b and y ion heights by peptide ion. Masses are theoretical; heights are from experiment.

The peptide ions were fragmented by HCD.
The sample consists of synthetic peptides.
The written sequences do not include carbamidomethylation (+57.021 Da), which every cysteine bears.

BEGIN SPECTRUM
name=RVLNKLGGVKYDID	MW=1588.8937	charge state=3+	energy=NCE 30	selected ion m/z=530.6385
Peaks
134.045/46 "y1"
247.129/16 "y2"
256.177/6 "b2"
306.203/7 "b5 2+"
362.745/56 "b6 2+"
369.261/24 "b3"
391.256/9 "b7 2+"
469.301/7 "b9 2+"
483.304/30 "b4"
533.348/18 "b10 2+"
611.399/75 "b5"
614.880/15 "b11 2+"
653.314/58 "y5"
672.393/100 "b12 2+"
728.935/32 "b13 2+"
752.383/3 "y6"
809.404/6 "y7"
866.425/56 "y8"
979.509/11 "y9"
END SPECTRUM

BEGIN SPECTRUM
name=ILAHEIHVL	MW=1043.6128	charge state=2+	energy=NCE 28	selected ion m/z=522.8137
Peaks
132.102/4 "y1"
227.175/28 "b2"
231.170/19 "y2"
298.213/4 "b3"
368.229/12 "y3"
374.211/22 "y6 2+"
407.732/100 "b7 2+"
409.730/49 "y7 2+"
435.271/4 "b4"
457.266/37 "b8 2+"
466.272/50 "y8 2+"
481.313/8 "y4"
564.314/12 "b5"
610.356/10 "y5"
677.398/19 "b6"
747.415/19 "y6"
814.457/39 "b7"
818.452/47 "y7"
931.536/8 "y8"
END SPECTRUM

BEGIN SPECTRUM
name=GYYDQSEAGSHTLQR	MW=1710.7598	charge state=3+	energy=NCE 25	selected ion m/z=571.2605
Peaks
175.119/2 "y1"
221.092/17 "b2"
384.155/4 "b3"
399.714/2 "y7 2+"
435.233/6 "y8 2+"
499.182/2 "b4"
499.754/5 "y9 2+"
517.309/2 "y4"
543.270/25 "y10 2+"
607.300/22 "y11 2+"
627.241/1 "b5"
654.368/2 "y5"
664.813/66 "y12 2+"
746.345/100 "y13 2+"
798.422/6 "y7"
869.459/5 "y8"
998.501/2 "y9"
1085.533/3 "y10"
END SPECTRUM

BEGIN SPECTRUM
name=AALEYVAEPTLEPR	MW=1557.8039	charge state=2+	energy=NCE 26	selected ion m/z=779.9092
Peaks
143.081/3 "b2"
175.119/1 "y1"
256.166/17 "b3"
272.172/24 "y2"
385.208/23 "b4"
401.214/7 "y3"
514.298/2 "y4"
548.271/22 "b5"
587.809/2 "y10 2+"
615.346/2 "y5"
647.340/18 "b6"
712.399/96 "y6"
718.377/9 "b7"
841.441/42 "y7"
847.420/9 "b8"
912.479/100 "y8"
1011.547/48 "y9"
1174.610/37 "y10"
1303.653/10 "y11"
END SPECTRUM

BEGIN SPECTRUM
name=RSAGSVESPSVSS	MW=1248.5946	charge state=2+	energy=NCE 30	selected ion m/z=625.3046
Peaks
106.050/8 "y1"
193.082/61 "y2"
292.150/5 "y3"
344.175/5 "b7 2+"
372.199/4 "b4"
379.182/4 "y4"
387.691/14 "b8 2+"
436.217/5 "b9 2+"
459.231/8 "b5"
476.235/30 "y5"
479.733/14 "b10 2+"
529.267/4 "b11 2+"
558.299/16 "b6"
563.267/8 "y6"
572.783/18 "b12 2+"
687.342/56 "b7"
774.374/100 "b8"
958.459/49 "b10"
1057.527/59 "b11"
END SPECTRUM

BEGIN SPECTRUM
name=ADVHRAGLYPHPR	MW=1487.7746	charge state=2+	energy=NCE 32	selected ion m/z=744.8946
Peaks
175.119/4 "y1"
272.172/9 "y2"
423.199/2 "b4"
492.257/2 "b9 2+"
506.283/5 "y4"
533.799/2 "y9 2+"
540.783/2 "b10 2+"
579.300/4 "b5"
602.328/3 "y10 2+"
609.312/3 "b11 2+"
651.863/100 "y11 2+"
669.347/3 "y5"
820.442/1 "b8"
839.452/5 "y7"
910.489/11 "y8"
983.506/6 "b9"
1217.617/9 "b11"
END SPECTRUM

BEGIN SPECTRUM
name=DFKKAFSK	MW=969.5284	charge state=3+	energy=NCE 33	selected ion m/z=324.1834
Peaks
147.113/72 "y1"
234.145/100 "y2"
354.724/20 "y6 2+"
381.213/36 "y3"
428.258/7 "y7 2+"
452.250/60 "y4"
580.345/64 "y5"
590.330/8 "b5"
708.440/7 "y6"
END SPECTRUM

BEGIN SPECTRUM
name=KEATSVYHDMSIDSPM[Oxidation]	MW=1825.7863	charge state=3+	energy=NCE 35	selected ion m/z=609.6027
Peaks
166.053/82 "y1"
258.145/3 "b2"
263.106/100 "y2"
329.182/3 "b3"
350.138/6 "y3"
430.230/2 "b4"
458.730/3 "b8 2+"
516.243/24 "b9 2+"
517.262/3 "b5"
581.763/8 "b10 2+"
625.280/16 "b11 2+"
681.822/2 "b12 2+"
699.289/2 "y12 2+"
739.335/12 "b13 2+"
779.393/5 "b7"
782.851/3 "b14 2+"
916.452/2 "b8"
1031.479/2 "b9"
1162.520/1 "b10"
END SPECTRUM